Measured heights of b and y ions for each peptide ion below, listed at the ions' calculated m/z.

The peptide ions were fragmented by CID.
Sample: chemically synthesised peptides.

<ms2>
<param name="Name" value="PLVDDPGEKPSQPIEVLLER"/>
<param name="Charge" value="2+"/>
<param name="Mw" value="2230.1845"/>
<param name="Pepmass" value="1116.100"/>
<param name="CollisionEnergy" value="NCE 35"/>
<masses>310.213 417.246 425.239 530.330 540.266 568.285 592.338 629.398 632.314 637.319 640.864 694.341 704.912 737.383 758.441 769.433 797.944 823.383 846.470 851.438 871.525 907.980 951.478 961.497 964.522 968.578 1011.031 1029.044 1048.531 1067.573 1096.636 1135.563 1183.668 1263.622 1280.721 1360.674 1408.816 1473.758 1537.858 1594.880 1602.801 1691.933 1701.869 1806.960 1814.953 1921.987 1928.037</masses>
<heights>1 1 3 2 16 1 1 4 1 1 1 1 2 1 2 1 1 7 100 1 1 1 8 3 1 14 2 1 1 1 2 1 2 5 49 1 11 1 1 1 1 26 1 1 1 1 1</heights>
<ann>"b3" "y3" "b4" "y4" "b5" "b11^2+" "y10^2+" "y5" "b12^2+" "b6" "y11^2+" "b7" "y12^2+" "b14^2+" "y6" "y13^2+" "y14^2+" "b8" "y15^2+" "b16^2+" "y7" "b17^2+" "b9" "y17^2+" "b18^2+" "y8" "y18^2+" "b19^2+" "b10" "y19^2+" "y9" "b11" "y10" "b12" "y11" "b13" "y12" "b14" "y13" "y14" "b15" "y15" "b16" "y16" "b17" "y17" "b18"</ann>
</ms2>

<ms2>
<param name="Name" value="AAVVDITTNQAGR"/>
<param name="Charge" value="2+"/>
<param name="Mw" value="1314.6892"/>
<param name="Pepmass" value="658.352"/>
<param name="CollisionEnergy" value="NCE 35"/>
<masses>232.140 242.150 303.178 341.218 374.191 430.733 431.236 456.245 488.246 537.781 545.279 569.329 587.315 622.833 646.327 670.377 747.374 771.425 860.458 885.468 975.485 1013.526 1074.554 1084.563 1141.585 1173.622 1244.659</masses>
<heights>15 11 15 10 1 1 16 16 1 15 38 42 14 3 49 13 100 11 26 8 60 17 22 29 6 1 1</heights>
<ann>"y2" "b3" "y3" "b4" "y7^2+" "y8^2+" "y4" "b5" "y9^2+" "y10^2+" "y5" "b6" "y11^2+" "y12^2+" "y6" "b7" "y7" "b8" "y8" "b9" "y9" "b10" "y10" "b11" "b12" "y11" "y12"</ann>
</ms2>

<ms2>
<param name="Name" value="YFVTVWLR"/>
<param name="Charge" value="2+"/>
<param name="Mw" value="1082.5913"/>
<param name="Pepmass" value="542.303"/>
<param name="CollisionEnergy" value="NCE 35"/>
<masses>175.119 287.179 288.203 311.139 387.237 410.207 460.771 474.282 511.255 573.351 610.324 674.398 773.467 796.403 909.487 920.535</masses>
<heights>3 1 5 55 2 20 1 41 9 17 12 60 100 3 5 4</heights>
<ann>"y1" "y4^2+" "y2" "b2" "y6^2+" "b3" "y7^2+" "y3" "b4" "y4" "b5" "y5" "y6" "b6" "b7" "y7"</ann>
</ms2>

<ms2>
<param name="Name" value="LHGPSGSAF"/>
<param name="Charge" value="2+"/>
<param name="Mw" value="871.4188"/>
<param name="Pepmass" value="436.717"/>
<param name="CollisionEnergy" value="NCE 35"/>
<masses>166.086 203.116 237.123 251.150 275.143 308.172 318.659 324.155 354.177 380.175 381.177 405.224 468.209 492.257 549.278 565.262 622.283 636.310 707.347 759.342</masses>
<heights>58 1 14 3 1 2 1 3 25 2 2 17 1 3 4 1 3 18 100 1</heights>
<ann>"y1" "b4^2+" "y2" "b2" "b6^2+" "b3" "b7^2+" "y3" "b8^2+" "y8^2+" "y4" "b4" "y5" "b5" "b6" "y6" "y7" "b7" "b8" "y8"</ann>
</ms2>

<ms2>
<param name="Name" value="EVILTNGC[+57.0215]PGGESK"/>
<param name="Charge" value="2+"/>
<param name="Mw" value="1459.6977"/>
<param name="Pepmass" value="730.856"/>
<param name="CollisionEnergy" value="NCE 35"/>
<masses>229.118 234.145 342.202 363.187 367.661 396.171 420.209 453.193 455.286 477.230 503.717 556.334 560.259 574.283 616.801 666.335 670.377 734.314 791.335 887.429 905.378 984.482 1006.426 1041.503 1098.525 1119.510 1227.567 1232.594 1314.599 1331.662</masses>
<heights>8 7 17 2 1 1 4 1 10 3 3 14 18 100 47 2 5 1 44 27 60 1 82 1 2 36 10 7 3 1</heights>
<ann>"b2" "y2" "b3" "y3" "y7^2+" "y8^2+" "y4" "y9^2+" "b4" "y5" "y10^2+" "b5" "y11^2+" "y6" "y12^2+" "y13^2+" "b6" "y7" "y8" "b8" "y9" "b9" "y10" "b10" "b11" "y11" "b12" "y12" "b13" "y13"</ann>
</ms2>

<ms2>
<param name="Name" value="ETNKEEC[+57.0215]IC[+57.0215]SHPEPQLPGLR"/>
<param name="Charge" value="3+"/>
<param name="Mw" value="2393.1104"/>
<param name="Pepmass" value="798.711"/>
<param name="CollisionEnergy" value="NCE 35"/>
<masses>231.098 278.184 288.203 342.214 345.140 345.224 366.164 390.740 442.277 446.179 455.261 473.235 503.788 555.361 572.317 582.737 602.278 615.833 626.253 683.420 694.782 695.848 731.321 743.308 752.390 780.473 807.830 832.406 856.356 891.351 896.927 909.515 920.385 961.448 976.927 1004.435 1006.568 1025.496 1053.965 1082.517 1110.507 1143.627 1164.466 1230.659 1251.498 1388.557 1390.690 1503.774 1614.652</masses>
<heights>1 1 1 1 1 1 1 15 14 1 7 2 20 7 9 2 5 3 3 7 16 24 5 2 11 83 1 30 4 2 55 6 2 84 5 3 100 13 1 7 4 5 3 2 3 6 2 1 1</heights>
<ann>"b2" "y5^2+" "y2" "y6^2+" "b3" "y3" "b6^2+" "y7^2+" "y4" "b7^2+" "y8^2+" "b4" "y9^2+" "y5" "y10^2+" "b9^2+" "b5" "y11^2+" "b10^2+" "y6" "b11^2+" "y12^2+" "b6" "b12^2+" "y13^2+" "y7" "b13^2+" "y14^2+" "b14^2+" "b7" "y15^2+" "y8" "b15^2+" "y16^2+" "b16^2+" "b8" "y9" "y17^2+" "b18^2+" "y18^2+" "b19^2+" "y10" "b9" "y11" "b10" "b11" "y12" "y13" "b13"</ann>
</ms2>

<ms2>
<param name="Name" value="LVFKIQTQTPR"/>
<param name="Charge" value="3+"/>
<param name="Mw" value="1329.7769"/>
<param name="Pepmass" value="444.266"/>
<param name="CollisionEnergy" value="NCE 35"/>
<masses>136.589 175.119 187.113 213.160 272.172 301.666 360.228 365.237 373.219 415.760 422.238 479.790 486.285 488.323 501.278 530.313 559.819 578.840 601.407 602.326 609.354 729.466 730.384 830.513 843.468</masses>
<heights>1 1 1 11 1 1 1 1 1 1 1 1 1 1 1 1 100 1 1 1 6 1 1 1 1</heights>
<ann>"y2^2+" "y1" "y3^2+" "b2" "y2" "y5^2+" "b3" "b6^2+" "y3" "b7^2+" "y7^2+" "b8^2+" "y8^2+" "b4" "y4" "b9^2+" "y9^2+" "b10^2+" "b5" "y5" "y10^2+" "b6" "y6" "b7" "y7"</ann>
</ms2>

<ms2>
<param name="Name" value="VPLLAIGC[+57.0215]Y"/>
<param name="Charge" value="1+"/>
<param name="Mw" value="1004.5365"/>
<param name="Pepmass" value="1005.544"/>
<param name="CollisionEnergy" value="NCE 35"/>
<masses>310.213 342.112 399.133 423.297 494.334 512.217 583.254 607.418 664.439 696.339 809.423 824.470 906.475</masses>
<heights>2 5 7 11 63 12 24 100 31 19 5 59 17</heights>
<ann>"b3" "y2" "y3" "b4" "b5" "y4" "y5" "b6" "b7" "y6" "y7" "b8" "y8"</ann>
</ms2>